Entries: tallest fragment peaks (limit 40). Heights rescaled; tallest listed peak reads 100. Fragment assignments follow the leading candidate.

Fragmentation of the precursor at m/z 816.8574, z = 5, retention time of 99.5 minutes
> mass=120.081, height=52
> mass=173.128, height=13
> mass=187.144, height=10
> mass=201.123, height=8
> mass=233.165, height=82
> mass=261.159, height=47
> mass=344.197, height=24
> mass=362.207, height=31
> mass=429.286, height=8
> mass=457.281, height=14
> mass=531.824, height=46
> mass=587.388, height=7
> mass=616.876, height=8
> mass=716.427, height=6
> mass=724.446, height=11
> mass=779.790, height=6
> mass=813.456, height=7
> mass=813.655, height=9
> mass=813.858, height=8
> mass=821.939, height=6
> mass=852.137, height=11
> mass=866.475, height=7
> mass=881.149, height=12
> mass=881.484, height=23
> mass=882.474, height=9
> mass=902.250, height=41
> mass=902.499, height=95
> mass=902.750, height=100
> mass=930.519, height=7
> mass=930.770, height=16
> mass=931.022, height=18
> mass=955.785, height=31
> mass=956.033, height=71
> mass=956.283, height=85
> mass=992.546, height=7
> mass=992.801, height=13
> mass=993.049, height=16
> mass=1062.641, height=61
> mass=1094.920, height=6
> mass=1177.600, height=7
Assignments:
587.388	y5
724.446	y6 +H
1062.641	y9 +PQL
531.824	y9²⁺
616.876	y11²⁺ +GL
716.427	y13²⁺ +AQ
779.790	y23³⁺
852.137	y25³⁺ +GC[Carbamidomethyl]
881.149	y26³⁺ +S
1094.920	y31³⁺
261.159	b2 +LF
362.207	b3 +T
344.197	b3-H2O
457.281	b4-H2O
233.165	a2
813.456	prec-NH3⁵⁺
173.128	SL-CO internal
201.123	SL internal
120.081	imm(F)
813.655	prec-NH3⁵⁺+i
813.858	prec-NH3⁵⁺+2i
881.484	y26³⁺+i
Putative peptide: LFTLPLLHYLEVSGC[Carbamidomethyl]GSLRAPGPGLAQGLPQLHSLVLR (90%)
Modifications: carbamidomethylation on C15; Calculated monoisotopic mass: 4079.2506 Da; Mass error: -0.0 ppm; Intensity explained: 47%; Backbone bonds with an ion: 11 of 37; From protein: Leucine-rich repeat-containing protein 47 (LRRC47, Q8N1G4); Position in protein: 46-83; Organism: Homo sapiens; Order taken from the database: L1-F2, L4-L7, H8-V12, G14-C15, G16-L25, A26-Q27, G28-L29, P30-L32, S34-R38

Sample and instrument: Sample source (organism): Homo sapiens. Recorded for this sample: extract: K-GG peptide immunoprecipitation; dose: 15 mg protein input. The peptides come from proteins digested with trypsin. Acquired with HCD fragmentation.